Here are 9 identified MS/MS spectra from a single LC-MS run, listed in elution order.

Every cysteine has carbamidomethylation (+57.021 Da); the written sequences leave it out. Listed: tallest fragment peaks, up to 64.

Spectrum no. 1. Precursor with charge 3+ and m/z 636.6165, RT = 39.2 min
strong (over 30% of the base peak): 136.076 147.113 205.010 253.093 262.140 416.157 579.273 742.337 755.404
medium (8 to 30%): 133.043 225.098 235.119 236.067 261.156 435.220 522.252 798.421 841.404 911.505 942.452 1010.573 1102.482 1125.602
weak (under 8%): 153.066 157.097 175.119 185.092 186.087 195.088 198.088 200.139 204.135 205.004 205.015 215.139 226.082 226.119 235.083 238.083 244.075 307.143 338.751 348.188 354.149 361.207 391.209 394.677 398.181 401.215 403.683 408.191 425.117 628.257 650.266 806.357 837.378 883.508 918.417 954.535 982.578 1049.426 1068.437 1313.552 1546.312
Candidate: DHYPHGVCTVYGSSSGGK - almost certain
Formula: C81H118N24O28S; Theoretical neutral mass: 1906.8268 Da; Intensity explained: 66%; Bonds covered: 15 of 17; Observed mass: 1906.828 Da; Order taken from the database: D1-H2, P4-H5
Peak labels: 147.113 [y1], 204.135 [y2], 261.156 [y3], 348.188 [y4], 435.220 [y5], 522.252 [y6], 579.273 [y7], 742.337 [y8], 841.404 [y9], 942.452 [y10], 1102.482 [y11], 253.093 [b2], 416.157 [b3], 650.266 [b5], 354.149 [b6^2], 806.357 [b7], 403.683 [b7^2], 235.083 [b2-H2O], 394.677 [b7-H2O^2], 1049.426 [b9-H2O], 225.098 [a2], 157.097 [internal GV], 195.088 [internal HG], 235.119 [internal PH], 391.209 [internal PHGV], 398.181 [internal HYP], 133.043 [immonium C(cam)], 136.076 [immonium Y]

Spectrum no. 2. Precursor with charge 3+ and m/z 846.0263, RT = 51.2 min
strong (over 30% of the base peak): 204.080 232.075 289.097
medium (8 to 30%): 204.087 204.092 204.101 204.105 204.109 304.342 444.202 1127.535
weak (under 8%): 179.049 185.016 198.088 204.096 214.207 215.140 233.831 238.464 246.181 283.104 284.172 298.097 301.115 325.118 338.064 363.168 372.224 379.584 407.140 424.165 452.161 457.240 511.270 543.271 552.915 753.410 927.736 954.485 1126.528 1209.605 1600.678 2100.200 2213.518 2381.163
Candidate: CAGYAEGNIDACQGDSGGPLVCHK - highly likely
Formula: C102H158N32O38S3; Theoretical neutral mass: 2535.0577 Da; Intensity explained: 57%; Bonds covered: 10 of 23; Observed mass: 2535.057 Da; Order taken from the database: C1-A2, A5-I9, D10-Q13, G14-D15, S16-G18, P19-L20, H23-K24
Peak labels: 284.172 [y2], 444.202 [y3], 543.271 [y4], 753.410 [y6], 954.485 [y9], 1126.528 [y11], 1600.678 [y15], 232.075 [b2], 289.097 [b3], 452.161 [b4], 204.080 [a2], 424.165 [a4], 283.104 [internal EGN-H2O], 298.097 [internal CH], 301.115 [internal EGN], 363.168 [internal AGYA]

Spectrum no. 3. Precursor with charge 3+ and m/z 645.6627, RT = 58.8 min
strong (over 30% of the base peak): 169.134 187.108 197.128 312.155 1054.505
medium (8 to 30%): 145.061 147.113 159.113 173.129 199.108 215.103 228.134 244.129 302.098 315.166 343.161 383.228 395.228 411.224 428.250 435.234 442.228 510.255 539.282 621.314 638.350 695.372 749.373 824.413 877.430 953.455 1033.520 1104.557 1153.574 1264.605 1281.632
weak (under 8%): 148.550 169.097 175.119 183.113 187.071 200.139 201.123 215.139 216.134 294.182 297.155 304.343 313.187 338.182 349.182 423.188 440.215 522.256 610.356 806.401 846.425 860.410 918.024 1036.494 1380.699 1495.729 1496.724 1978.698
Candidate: SGVPVDVQVTEEGKDTFK - almost certain
Formula: C84H135N21O31; Theoretical neutral mass: 1933.9633 Da; Intensity explained: 49%; Bonds covered: 15 of 17; Observed mass: 1933.966 Da; Order taken from the database: S1-G2, P4-V5
Peak labels: 147.113 [y1], 294.182 [y2], 395.228 [y3], 510.255 [y4], 638.350 [y5], 695.372 [y6], 824.413 [y7], 953.455 [y8], 1054.505 [y9], 1153.574 [y10], 1281.632 [y11], 1380.699 [y12], 1495.729 [y13], 846.425 [y15^2], 145.061 [b2], 244.129 [b3], 806.401 [y7-H2O], 1036.494 [y9-H2O], 1264.605 [y11-NH3], 216.134 [a3], 297.155 [internal EGK-H2O], 312.155 [internal PVD], 315.166 [internal EGK], 343.161 [internal DVQ], 411.224 [internal VPVD], 428.250 [internal VQVT], 442.228 [internal VDVQ], 539.282 [internal PVDVQ], 1496.724 [y13 isotope]

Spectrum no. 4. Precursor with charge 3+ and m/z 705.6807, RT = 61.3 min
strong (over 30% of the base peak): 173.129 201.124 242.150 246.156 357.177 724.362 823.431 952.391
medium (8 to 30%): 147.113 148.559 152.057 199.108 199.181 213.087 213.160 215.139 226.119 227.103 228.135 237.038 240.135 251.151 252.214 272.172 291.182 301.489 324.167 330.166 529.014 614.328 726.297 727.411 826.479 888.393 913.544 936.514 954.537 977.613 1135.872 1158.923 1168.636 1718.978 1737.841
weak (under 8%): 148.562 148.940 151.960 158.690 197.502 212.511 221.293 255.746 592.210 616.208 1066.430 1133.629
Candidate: VSHLSEAVLLNPEETDM[Oxidation]SK - highly likely
Formula: C89H147N23O34S; Theoretical neutral mass: 2114.0202 Da; Intensity explained: 25%; Bonds covered: 8 of 18; Observed mass: 2114.020 Da; Order taken from the database: V1-H3, L4-A7, P12-E13, E14-S18
Peak labels: 147.113 [y1], 726.297 [y6], 952.391 [y8], 1066.430 [y9], 324.167 [b3], 724.362 [b7], 823.431 [b8], 936.514 [b9], 888.393 [y8-CH4SO], 330.166 [internal LSE]
Probable co-eluting peptide: IQDVQVIGVPDAR [z=2] - 242.150 [b2], 246.156 [y2], 357.177 [b3], 614.328 [y6], 727.411 [y7], 826.479 [y8], 954.537 [y9], 1168.636 [y11]

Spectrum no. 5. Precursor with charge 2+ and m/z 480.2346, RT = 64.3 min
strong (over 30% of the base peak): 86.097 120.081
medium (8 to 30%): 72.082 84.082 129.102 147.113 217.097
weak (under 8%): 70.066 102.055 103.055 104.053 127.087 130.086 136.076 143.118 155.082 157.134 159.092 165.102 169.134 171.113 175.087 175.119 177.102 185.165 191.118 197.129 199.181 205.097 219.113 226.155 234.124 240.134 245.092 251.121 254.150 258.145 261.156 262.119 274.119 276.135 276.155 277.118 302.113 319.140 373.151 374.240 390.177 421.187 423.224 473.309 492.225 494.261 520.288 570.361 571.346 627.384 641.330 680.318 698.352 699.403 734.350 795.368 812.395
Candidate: FNGFAFEK - almost certain
Formula: C47H62N10O12; Theoretical neutral mass: 958.4549 Da; Intensity explained: 60%; Bonds covered: 7 of 7; Observed mass: 958.455 Da; Order taken from the database: none
Peak labels: 147.113 [y1], 276.155 [y2], 423.224 [y3], 494.261 [y4], 641.330 [y5], 698.352 [y6], 812.395 [y7], 262.119 [b2], 319.140 [b3], 129.102 [y1-H2O], 130.086 [y1-NH3], 258.145 [y2-H2O], 795.368 [y7-NH3], 245.092 [b2-NH3], 302.113 [b3-NH3], 234.124 [a2], 177.102 [internal GF-CO], 191.118 [internal FA-CO], 205.097 [internal GF], 219.113 [internal FA], 276.135 [internal GFA], 277.118 [internal FE], 390.177 [internal NGFA], 84.082 [immonium K-NH3], 102.055 [immonium E], 120.081 [immonium F]

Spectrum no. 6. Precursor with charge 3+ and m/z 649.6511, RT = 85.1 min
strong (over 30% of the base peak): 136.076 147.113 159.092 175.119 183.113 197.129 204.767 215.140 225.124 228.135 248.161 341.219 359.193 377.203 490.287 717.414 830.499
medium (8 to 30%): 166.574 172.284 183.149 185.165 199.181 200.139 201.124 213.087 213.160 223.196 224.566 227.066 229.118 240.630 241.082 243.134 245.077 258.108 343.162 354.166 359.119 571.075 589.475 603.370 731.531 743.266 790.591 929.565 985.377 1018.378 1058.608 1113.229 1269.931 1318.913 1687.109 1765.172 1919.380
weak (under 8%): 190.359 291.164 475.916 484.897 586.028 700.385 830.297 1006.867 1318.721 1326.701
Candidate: ELEDNCQEVLNLIETK - almost certain
Formula: C81H135N21O32S; Theoretical neutral mass: 1945.9303 Da; Intensity explained: 58%; Bonds covered: 10 of 15; Observed mass: 1945.931 Da; Order taken from the database: E1-L2, E3-Q7
Peak labels: 147.113 [y1], 248.161 [y2], 377.203 [y3], 490.287 [y4], 603.370 [y5], 717.414 [y6], 830.499 [y7], 929.565 [y8], 1058.608 [y9], 243.134 [b2], 1018.378 [b8], 359.193 [y3-H2O], 700.385 [y6-NH3], 225.124 [b2-H2O], 354.166 [b3-H2O], 743.266 [b6-H2O], 215.140 [a2], 185.165 [internal VL-CO], 200.139 [internal LN-CO], 201.124 [internal EV-CO], 213.160 [internal VL], 227.066 [internal ED-H2O], 228.135 [internal LN], 229.118 [internal EV], 245.077 [internal ED], 258.108 [internal QE], 341.219 [internal LNL], 359.119 [internal EDN]

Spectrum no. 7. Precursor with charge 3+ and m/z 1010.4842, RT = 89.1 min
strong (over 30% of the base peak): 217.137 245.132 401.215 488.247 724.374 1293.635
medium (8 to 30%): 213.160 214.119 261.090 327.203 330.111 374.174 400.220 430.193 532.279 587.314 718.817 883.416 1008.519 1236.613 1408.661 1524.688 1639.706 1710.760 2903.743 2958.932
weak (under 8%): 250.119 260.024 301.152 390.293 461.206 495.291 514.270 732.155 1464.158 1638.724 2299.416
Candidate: IMESVNVIIGTYADDDGPMGNIHVSPER - highly likely
Formula: C129H205N35O45S2; Theoretical neutral mass: 3028.4270 Da; Intensity explained: 78%; Bonds covered: 12 of 27; Observed mass: 3028.431 Da; Order taken from the database: I1-M2, V5-A13, P18-M19, G20-I22, P26-R28
Peak labels: 401.215 [y3], 488.247 [y4], 587.314 [y5], 724.374 [y6], 1008.519 [y9], 1236.613 [y11], 1293.635 [y12], 1408.661 [y13], 1638.724 [y15], 245.132 [b2], 374.174 [b3], 461.206 [b4], 217.137 [a2], 213.160 [internal VI], 214.119 [internal VN], 261.090 [internal ME], 301.152 [internal SVN], 327.203 [internal NVI], 400.220 [internal SVNV], 430.193 [internal ESVN]

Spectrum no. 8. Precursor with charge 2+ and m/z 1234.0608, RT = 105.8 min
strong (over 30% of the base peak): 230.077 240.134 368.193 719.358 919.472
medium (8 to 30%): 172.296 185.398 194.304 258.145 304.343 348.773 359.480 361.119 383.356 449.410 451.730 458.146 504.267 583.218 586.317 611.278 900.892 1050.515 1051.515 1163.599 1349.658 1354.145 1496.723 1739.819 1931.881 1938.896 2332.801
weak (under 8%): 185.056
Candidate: DNMPAAQNEFDAIMSISQDIEK - almost certain
Formula: C103H163N27O39S2; Theoretical neutral mass: 2466.1043 Da; Intensity explained: 73%; Bonds covered: 10 of 21; Observed mass: 2466.107 Da; Order taken from the database: D1-N2, P4-Q7, N8-E9, D11-A12, S15-I16, S17-Q18, D19-K22
Peak labels: 504.267 [y4], 719.358 [y6], 919.472 [y8], 1050.515 [y9], 1163.599 [y10], 1349.658 [y12], 1496.723 [y13], 1739.819 [y15], 230.077 [b2], 361.119 [b3], 258.145 [y2-H2O], 583.218 [b6-NH3], 240.134 [internal PAA], 368.193 [internal PAAQ], 611.278 [internal PAAQNE], 1051.515 [y9 isotope]

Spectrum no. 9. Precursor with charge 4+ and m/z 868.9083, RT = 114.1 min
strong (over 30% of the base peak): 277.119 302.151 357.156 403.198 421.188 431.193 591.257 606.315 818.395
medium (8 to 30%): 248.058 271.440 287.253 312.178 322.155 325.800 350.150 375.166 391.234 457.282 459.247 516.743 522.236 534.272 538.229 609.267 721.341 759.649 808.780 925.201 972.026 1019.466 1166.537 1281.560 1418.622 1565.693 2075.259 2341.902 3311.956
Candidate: STWYALPGFEPDSPFLVFHDFSNPDFFHR - highly likely
Formula: C168H218N38O44; Theoretical neutral mass: 3471.5989 Da; Intensity explained: 80%; Bonds covered: 13 of 28; Observed mass: 3471.604 Da; Order taken from the database: S1-W3, L6-V17, S22-N23, H28-R29
Peak labels: 312.178 [y2], 459.247 [y3], 606.315 [y4], 721.341 [y5], 818.395 [y6], 1019.466 [y8], 1166.537 [y9], 1281.560 [y10], 1418.622 [y11], 1565.693 [y12], 375.166 [b3], 538.229 [b4], 609.267 [b5], 357.156 [b3-H2O], 591.257 [b5-H2O], 277.119 [internal FE], 302.151 [internal PGF], 322.155 [internal WY-CO], 350.150 [internal WY], 421.188 [internal WYA], 431.193 [internal PGFE], 457.282 [internal PFLV], 522.236 [internal TWYA], 534.272 [internal WYAL]

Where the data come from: The sample was digested using trypsin. Instrument used: Q Exactive.